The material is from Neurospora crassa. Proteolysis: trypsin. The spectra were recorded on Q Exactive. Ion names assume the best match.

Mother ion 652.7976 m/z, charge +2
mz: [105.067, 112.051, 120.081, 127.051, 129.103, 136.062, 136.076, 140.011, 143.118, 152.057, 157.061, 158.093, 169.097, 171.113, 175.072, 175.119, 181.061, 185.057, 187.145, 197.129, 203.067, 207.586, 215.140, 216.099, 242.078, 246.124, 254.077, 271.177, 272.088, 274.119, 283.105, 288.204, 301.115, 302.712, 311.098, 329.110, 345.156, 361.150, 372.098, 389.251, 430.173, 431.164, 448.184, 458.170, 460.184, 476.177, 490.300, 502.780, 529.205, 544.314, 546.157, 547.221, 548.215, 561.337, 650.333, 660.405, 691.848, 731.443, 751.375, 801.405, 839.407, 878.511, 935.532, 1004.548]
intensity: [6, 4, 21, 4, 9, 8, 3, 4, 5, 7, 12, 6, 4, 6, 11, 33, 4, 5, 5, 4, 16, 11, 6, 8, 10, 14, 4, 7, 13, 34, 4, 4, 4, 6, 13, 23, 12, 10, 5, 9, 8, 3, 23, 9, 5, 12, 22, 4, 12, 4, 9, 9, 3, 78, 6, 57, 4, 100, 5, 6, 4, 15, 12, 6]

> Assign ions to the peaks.
175.119,y1
288.204,y2
389.251,y3
490.300,y4
561.337,y5
660.405,y6
731.443,y7
878.511,y8
935.532,y9
203.067,b2
158.093,y1-NH3
271.177,y2-NH3
544.314,y5-NH3
1004.548,y10-H3PO4
502.780,y10-H3PO4++
185.057,b2-H2O
272.088,b3-H3PO4
329.110,b4-H3PO4
476.177,b5-H3PO4
547.221,b6-H3PO4
175.072,a2
143.118,internal-AV-CO
171.113,internal-AV
187.145,internal-TL-CO
197.129,internal-TL-H2O
215.140,internal-TL
372.098,internal-S(+79.97)GF
120.081,imm F

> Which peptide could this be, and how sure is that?
SDS(+79.97)GFAVATTLR (99%)

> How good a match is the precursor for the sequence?
The calculated m/z comes out at 652.7977, for an error of -0.2 ppm.

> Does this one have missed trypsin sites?
Missed cleavages: none.

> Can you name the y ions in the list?
y1, y2, y3, y4, y5, y6, y7, y8 and y9.